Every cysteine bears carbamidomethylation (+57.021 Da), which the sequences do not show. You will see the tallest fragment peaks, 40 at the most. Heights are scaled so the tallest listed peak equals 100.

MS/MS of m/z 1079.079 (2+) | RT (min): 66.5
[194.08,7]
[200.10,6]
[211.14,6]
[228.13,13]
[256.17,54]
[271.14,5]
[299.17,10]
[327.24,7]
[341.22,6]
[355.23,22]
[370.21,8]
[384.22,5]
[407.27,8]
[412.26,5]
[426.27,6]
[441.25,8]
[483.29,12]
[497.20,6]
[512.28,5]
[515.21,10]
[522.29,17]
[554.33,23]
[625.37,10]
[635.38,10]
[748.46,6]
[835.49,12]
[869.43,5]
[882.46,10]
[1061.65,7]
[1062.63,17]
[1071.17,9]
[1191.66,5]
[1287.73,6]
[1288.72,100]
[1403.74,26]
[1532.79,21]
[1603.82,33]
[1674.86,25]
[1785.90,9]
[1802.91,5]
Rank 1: AAIVQAAEDPEGGLSLIN[Deamidated]FIK, confident, 99%
Modified residues: deamidation on N18
Formula: C97H157N23O32
Matched intensity: 85%
Backbone bonds with an ion: 14 of 20
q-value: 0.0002
Protein match: Slr1506 protein (slr1506, P73946)
Species: Synechocystis sp.
Measured neutral mass: 2156.143 Da
Order not shown by the fragments: A1-I3, G12-L14, F19-K21
Peak identities: 1288.72 [y12], 256.17 [b3], 1603.82 [y15], 1403.74 [y13], 1674.86 [y16], 554.33 [b6], 355.23 [b4], 1532.79 [y14], 1062.63 [y10], 522.29 [y4], 228.13 [internal-VQ], 483.29 [b5], 835.49 [y7], 625.37 [b7], 299.17 [internal-VQA], 635.38 [y5], 1785.90 [y17-NH3], 407.27 [y3], 370.21 [internal-VQAA], 327.24 [a4], 341.22 [internal-IVQ], 200.10 [internal-QA], 748.46 [y6], 271.14 [internal-QAA], 412.26 [internal-AIVQ], 1191.66 [y11], 869.43 [b9], 1802.91 [y17]

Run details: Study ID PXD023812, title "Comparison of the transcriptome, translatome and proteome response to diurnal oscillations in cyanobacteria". Taxon: Synechocystis sp. PCC 6803 substr. GT-I. Proteins were cut into peptides with trypsin. Note that the data were acquired on Q Exactive HF with HCD fragmentation.